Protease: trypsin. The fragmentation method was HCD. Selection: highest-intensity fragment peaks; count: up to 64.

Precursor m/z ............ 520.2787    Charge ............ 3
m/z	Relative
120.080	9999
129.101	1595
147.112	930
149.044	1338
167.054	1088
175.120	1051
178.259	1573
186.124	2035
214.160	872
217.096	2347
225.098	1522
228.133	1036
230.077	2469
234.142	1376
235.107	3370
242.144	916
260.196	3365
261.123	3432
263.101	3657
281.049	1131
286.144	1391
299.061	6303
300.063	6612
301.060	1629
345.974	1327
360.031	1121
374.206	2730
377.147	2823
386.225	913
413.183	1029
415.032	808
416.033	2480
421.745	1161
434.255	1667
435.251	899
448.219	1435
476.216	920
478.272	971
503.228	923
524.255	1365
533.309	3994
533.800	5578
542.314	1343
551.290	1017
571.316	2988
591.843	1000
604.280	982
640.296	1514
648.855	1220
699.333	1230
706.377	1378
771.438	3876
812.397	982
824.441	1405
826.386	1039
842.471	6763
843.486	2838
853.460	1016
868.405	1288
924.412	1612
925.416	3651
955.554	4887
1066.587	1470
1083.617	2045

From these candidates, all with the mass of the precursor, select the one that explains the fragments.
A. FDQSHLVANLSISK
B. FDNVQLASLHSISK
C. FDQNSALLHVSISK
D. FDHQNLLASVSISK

B, FDNVQLASLHSISK.

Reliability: very strong, 99%
Interpreted peaks: Imm-F at 120.080; y(1)-H2O at 129.101; y(1) at 147.112; int. HS at 225.098; int. VQ at 228.133; int. DN at 230.077; y(2) at 234.142; a(2) at 235.107; b(2) at 263.101; b(3) at 377.147; y(7)^2 at 386.225; y(8)^2 at 421.745; y(4) at 434.255; a(4) at 448.219; b(4) at 476.216; y(10)-H2O^2 at 533.309; y(10)-NH3^2 at 533.800; y(10)^2 at 542.314; y(5) at 571.316; y(11)^2 at 591.843; b(5) at 604.280; y(12)^2 at 648.855; b(6)-H2O at 699.333; y(13)^2 at 706.377; y(7) at 771.438; y(8) at 842.471; y(9) at 955.554; y(10)-NH3 at 1066.587; y(10) at 1083.617